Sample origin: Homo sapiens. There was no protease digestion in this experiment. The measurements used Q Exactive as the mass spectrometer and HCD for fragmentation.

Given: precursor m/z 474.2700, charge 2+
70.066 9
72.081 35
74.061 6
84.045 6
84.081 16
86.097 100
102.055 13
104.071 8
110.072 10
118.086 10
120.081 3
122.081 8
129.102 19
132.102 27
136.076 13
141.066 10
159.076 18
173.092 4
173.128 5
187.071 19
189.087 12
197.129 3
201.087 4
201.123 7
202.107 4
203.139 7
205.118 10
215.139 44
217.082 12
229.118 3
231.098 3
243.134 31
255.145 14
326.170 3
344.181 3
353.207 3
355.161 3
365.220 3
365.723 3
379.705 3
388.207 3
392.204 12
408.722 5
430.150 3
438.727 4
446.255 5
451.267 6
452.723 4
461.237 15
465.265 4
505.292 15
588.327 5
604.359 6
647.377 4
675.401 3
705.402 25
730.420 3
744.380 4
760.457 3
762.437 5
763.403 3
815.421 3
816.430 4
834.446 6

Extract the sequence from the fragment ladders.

Taking the precursor at m/z 474.2700 with its charge of 2+, we get a neutral mass of 946.525 Da.

We read the y series from the C-terminus, starting from water plus a proton (19.018):
y1 118.086: +99.068 = V
y2 255.145: +137.059 = H
y3 392.204: +137.059 = H
y4 505.292: +113.088 = L/I
y5 604.359: +99.067 = V
y6 705.402: +101.043 = T
y7 834.446: +129.044 = E
Delta mass, final y ion to intact peptide (MH+): 113.09 = L/I

The b series goes from the N-terminus, and its starting value is a proton (1.007):
b2 243.134: +242.127 = maybe E + L/I, or K + N; order not shown
b3 344.181: +101.047 = T

Answer: the peptide is LETVIHHV, with calculated mass 946.524 Da. The mass differences alone cannot distinguish L from I.

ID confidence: very high, 99%
What each peak is: 72.081 (immonium V); 74.061 (immonium T); 84.045 (immonium E-H2O); 86.097 (immonium L/I); 102.055 (immonium E); 110.072 (immonium H); 118.086 (y1); 173.128 (TV-CO internal); 201.123 (TV internal); 215.139 (a2); 231.098 (ET internal); 243.134 (b2); 255.145 (y2); 326.170 (b3-H2O); 344.181 (b3); 353.207 (y6++); 388.207 (IHH internal); 392.204 (y3); 408.722 (y7-H2O++); 451.267 (TVIH internal); 465.265 (p-H2O++); 505.292 (y4); 604.359 (y5); 705.402 (y6); 816.430 (y7-H2O); 834.446 (y7)